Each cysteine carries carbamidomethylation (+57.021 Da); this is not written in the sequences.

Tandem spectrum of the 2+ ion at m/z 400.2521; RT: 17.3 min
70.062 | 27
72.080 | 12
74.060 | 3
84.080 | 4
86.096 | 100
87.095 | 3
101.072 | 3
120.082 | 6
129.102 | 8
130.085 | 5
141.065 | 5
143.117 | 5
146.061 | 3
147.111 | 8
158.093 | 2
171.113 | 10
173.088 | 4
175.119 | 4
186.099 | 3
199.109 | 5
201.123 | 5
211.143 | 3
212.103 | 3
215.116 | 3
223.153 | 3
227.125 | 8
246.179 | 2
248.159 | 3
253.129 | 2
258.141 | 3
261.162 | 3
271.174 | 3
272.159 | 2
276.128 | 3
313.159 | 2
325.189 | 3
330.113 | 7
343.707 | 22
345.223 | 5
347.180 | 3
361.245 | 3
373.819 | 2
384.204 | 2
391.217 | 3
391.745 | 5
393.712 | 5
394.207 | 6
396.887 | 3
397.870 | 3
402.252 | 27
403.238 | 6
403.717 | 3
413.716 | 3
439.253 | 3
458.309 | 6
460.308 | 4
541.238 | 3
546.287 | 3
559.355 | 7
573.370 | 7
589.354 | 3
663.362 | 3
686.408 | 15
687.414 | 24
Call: LPEVLTK - 90%
Elemental formula: C37H66N8O11
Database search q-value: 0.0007
Protein: DUF726 domain-containing protein (HU747_04755, A0ABR6V3A6)
Position in protein: 238-244
Protein's organism: Pseudomonas taiwanensis
Precursor neutral mass: 798.490 Da
Order not fixed by the main ion series: none
Peak labels:
70.062 | 27 ?
72.080 | 12 immonium V
74.060 | 3 immonium T
84.080 | 4 immonium K-NH3
86.096 | 100 immonium L/I
87.095 | 3 ?
101.072 | 3 ?
120.082 | 6 ?
129.102 | 8 y1-H2O
130.085 | 5 y1-NH3
141.065 | 5 ?
143.117 | 5 ?
146.061 | 3 ?
147.111 | 8 y1
158.093 | 2 ?
171.113 | 10 ?
173.088 | 4 ?
175.119 | 4 ?
186.099 | 3 ?
199.109 | 5 ?
201.123 | 5 ?
211.143 | 3 b2
212.103 | 3 ?
215.116 | 3 ?
223.153 | 3 ?
227.125 | 8 ?
246.179 | 2 ?
248.159 | 3 y2
253.129 | 2 ?
258.141 | 3 ?
261.162 | 3 ?
271.174 | 3 ?
272.159 | 2 ?
276.128 | 3 ?
313.159 | 2 ?
325.189 | 3 ?
330.113 | 7 ?
343.707 | 22 y6²⁺
345.223 | 5 ?
347.180 | 3 ?
361.245 | 3 y3
373.819 | 2 ?
384.204 | 2 ?
391.217 | 3 ?
391.745 | 5 ?
393.712 | 5 ?
394.207 | 6 ?
396.887 | 3 ?
397.870 | 3 ?
402.252 | 27 ?
403.238 | 6 ?
403.717 | 3 ?
413.716 | 3 ?
439.253 | 3 b4
458.309 | 6 ?
460.308 | 4 y4
541.238 | 3 ?
546.287 | 3 ?
559.355 | 7 ?
573.370 | 7 ?
589.354 | 3 y5
663.362 | 3 ?
686.408 | 15 y6
687.414 | 24 ?

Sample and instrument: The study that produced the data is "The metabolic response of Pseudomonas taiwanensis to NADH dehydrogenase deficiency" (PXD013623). Sample organism: Pseudomonas taiwanensis. Conditions of this sample: strain: VLB120; material: cells. Proteins were cut into peptides with trypsin. Instrument: 6550 iFunnel Q-TOF LC/MS.